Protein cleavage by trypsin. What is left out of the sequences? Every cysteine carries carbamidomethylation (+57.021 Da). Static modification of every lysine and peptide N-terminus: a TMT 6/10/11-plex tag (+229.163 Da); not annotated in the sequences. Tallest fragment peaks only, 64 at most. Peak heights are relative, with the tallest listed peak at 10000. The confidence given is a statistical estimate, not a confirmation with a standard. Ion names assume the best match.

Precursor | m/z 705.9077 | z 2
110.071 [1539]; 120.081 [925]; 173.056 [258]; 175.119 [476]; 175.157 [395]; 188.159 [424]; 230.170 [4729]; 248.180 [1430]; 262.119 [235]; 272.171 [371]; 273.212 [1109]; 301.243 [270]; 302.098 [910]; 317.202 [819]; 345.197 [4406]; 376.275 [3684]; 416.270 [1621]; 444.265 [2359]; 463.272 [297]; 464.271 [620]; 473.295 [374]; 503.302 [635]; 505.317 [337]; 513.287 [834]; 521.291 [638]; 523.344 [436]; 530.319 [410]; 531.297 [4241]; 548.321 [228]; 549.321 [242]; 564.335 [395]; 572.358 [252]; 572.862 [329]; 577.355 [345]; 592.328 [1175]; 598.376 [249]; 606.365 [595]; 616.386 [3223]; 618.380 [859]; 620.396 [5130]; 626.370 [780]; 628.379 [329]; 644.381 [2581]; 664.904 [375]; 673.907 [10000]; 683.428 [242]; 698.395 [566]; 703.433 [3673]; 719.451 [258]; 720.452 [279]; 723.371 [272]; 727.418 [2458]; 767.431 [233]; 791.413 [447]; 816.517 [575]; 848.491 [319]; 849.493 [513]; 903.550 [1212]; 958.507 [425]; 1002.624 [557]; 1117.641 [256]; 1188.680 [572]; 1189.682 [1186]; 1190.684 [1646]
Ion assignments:
ion	m/z
p-64(2+)	673.907
y3	620.396
whole tag	230.170
b1	345.197
b3	531.297
y1	376.275
y4-64	703.433
a4	616.386
b4	644.381
b5-64	727.418
b2	444.265
a2	416.270
y6-64	903.550
Imm-F	120.081
b3-18	513.287
a1	317.202
b4-18	626.370
a3	503.302
y5-64	816.517
y7-64	1002.624
b5	791.413
y2	523.344
y4	767.431
Best candidate: DVSIM(ox)PFK, probability 99%
PTMs: oxidation on M5
Calculated mass: 1409.7994 Da
Backbone bonds with an ion: 7 of 7
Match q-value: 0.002
Measured neutral mass: 1409.801 Da